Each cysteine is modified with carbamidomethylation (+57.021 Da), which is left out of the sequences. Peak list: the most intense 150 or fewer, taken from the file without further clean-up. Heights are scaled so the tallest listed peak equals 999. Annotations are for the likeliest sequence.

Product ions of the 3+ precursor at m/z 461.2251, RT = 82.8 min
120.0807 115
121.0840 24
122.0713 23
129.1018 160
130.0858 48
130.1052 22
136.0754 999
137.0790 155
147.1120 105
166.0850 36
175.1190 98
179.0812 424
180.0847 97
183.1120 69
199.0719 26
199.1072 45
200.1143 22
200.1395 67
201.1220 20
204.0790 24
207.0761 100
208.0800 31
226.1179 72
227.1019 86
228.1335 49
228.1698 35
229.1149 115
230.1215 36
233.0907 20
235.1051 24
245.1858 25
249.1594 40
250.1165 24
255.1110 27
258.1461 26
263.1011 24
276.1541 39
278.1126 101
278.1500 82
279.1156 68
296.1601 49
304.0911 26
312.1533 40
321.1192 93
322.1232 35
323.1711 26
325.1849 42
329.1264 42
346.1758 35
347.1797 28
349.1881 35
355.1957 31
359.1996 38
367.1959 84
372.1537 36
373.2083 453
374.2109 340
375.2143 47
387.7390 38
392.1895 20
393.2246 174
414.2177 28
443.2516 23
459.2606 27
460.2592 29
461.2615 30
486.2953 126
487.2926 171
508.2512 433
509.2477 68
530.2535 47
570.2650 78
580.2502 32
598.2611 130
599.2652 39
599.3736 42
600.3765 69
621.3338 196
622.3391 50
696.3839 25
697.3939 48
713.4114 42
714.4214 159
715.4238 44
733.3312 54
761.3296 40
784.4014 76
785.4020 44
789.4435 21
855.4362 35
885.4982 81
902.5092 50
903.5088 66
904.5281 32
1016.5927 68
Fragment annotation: 120.0807 imm(F), 121.0840 imm(F) iso1, 136.0754 imm(Y), 137.0790 imm(Y) iso1, 175.1190 y1, 204.0790 a2, 278.1500 PPT-H2O internal, 296.1601 PPT internal, 329.1264 b3, 367.1959 APPT internal, 375.2143 y3-H2O, 393.2246 y3, 508.2512 y4, 580.2502 b6-H2O, 598.2611 b6, 599.2652 b6 iso1, 621.3338 y5, 622.3391 y5 iso1, 733.3312 a7, 761.3296 b7, 784.4014 y6, 785.4020 y6 iso1, 855.4362 y7
Possible sequences:
1) CAPPTAYIDFAR: 99%
Mods: only the fixed ones
Elemental formula: C62H92N16O18S
Error: +2.8 ppm
Explained intensity: 39%
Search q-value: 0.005
Measured neutral mass: 1380.653 Da
Residues whose order the peaks leave open: C1-P3, P4-T5, F10-A11

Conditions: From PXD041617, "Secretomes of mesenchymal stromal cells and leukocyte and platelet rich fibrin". The sample material stems from Homo sapiens. Sample details: material: L-PRF conditioned medium; extract: conditioned medium, 3 kDa ultrafiltration. Proteins were digested with trypsin. Acquired on LTQ Orbitrap Elite with HCD.